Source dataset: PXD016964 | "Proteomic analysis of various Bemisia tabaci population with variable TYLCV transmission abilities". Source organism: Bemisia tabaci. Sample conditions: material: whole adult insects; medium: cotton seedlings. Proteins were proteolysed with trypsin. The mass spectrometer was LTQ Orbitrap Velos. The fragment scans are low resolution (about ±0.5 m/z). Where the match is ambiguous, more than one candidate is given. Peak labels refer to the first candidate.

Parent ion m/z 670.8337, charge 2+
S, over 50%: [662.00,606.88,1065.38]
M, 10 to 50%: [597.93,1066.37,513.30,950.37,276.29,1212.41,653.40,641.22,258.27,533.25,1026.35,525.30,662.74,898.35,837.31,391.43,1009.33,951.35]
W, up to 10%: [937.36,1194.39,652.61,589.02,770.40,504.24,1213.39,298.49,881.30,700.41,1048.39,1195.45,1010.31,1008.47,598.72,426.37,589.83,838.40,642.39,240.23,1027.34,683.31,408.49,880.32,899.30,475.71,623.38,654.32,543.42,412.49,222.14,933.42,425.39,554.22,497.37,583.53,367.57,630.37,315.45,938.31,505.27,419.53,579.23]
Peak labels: 504.24 = y4, 641.22 = y5 +H, 770.40 = y6 +E, 898.35 = y7 +Q, 1026.35 = y8 +Q, 1212.41 = y9 +W, 606.88 = y9(2+), 837.31 = b6, 950.37 = b7 +I, 1065.38 = b8 +D, 533.25 = b8(2+), 1194.39 = b9 +E, 880.32 = y7-H2O, 881.30 = y7-NH3, 1008.47 = y8-H2O, 1009.33 = y8-NH3, 554.22 = b4-NH3, 683.31 = b5-NH3, 933.42 = b7-NH3, 1048.39 = b8-NH3, 597.93 = b9(2+) or y9-H2O(2+), 662.00 = precursor-H2O(2+), 662.74 = precursor-NH3(2+), 505.27 = y4 iso1, 642.39 = y5 iso1, 838.40 = b6 iso1, 899.30 = y7 iso1, 951.35 = b7 iso1, 1010.31 = y8-NH3 iso1, 1027.34 = y8 iso1, 1066.37 = b8 iso1, 1213.39 = y9 iso1
Rank 1: KWQQEHIDEK, 0.99
Mods: none | Elemental formula: C59H89N17O19 | Calculated mass: 1339.6521 Da | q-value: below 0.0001 | Protein: La protein (BEMITA_LOCUS8492, A0A9P0F5E0) | Species: Bemisia tabaci